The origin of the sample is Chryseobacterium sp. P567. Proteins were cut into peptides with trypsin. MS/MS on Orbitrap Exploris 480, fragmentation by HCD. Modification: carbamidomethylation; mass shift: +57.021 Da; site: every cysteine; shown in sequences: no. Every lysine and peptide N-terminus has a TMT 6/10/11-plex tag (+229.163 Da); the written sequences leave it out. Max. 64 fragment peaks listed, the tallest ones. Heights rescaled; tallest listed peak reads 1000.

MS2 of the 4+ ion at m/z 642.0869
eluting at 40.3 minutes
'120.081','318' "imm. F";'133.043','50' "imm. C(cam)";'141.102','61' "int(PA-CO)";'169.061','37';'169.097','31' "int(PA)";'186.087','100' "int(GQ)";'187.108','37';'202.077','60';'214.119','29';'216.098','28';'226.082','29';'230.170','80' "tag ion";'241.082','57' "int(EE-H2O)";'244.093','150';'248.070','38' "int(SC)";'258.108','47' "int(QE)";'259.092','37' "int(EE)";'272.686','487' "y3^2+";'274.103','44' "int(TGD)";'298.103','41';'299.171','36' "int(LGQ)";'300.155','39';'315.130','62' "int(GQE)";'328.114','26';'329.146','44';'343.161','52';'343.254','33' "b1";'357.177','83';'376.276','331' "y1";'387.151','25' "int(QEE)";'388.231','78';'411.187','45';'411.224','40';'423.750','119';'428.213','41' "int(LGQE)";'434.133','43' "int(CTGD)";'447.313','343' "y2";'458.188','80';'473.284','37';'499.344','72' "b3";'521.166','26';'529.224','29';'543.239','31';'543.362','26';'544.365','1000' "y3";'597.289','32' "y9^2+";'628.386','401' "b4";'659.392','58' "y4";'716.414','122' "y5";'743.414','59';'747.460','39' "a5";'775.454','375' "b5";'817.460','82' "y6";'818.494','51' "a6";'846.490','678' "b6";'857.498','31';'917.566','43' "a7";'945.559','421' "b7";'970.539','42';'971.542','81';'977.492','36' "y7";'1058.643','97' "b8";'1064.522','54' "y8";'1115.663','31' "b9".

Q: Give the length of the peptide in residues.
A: Residue count: 20.

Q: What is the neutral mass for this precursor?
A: Result 2564.318 Da; calc: (m/z − 1.00728) × 4.

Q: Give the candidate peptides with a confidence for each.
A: IGVEFAVLGQEESCTGDPAK, firm, 99%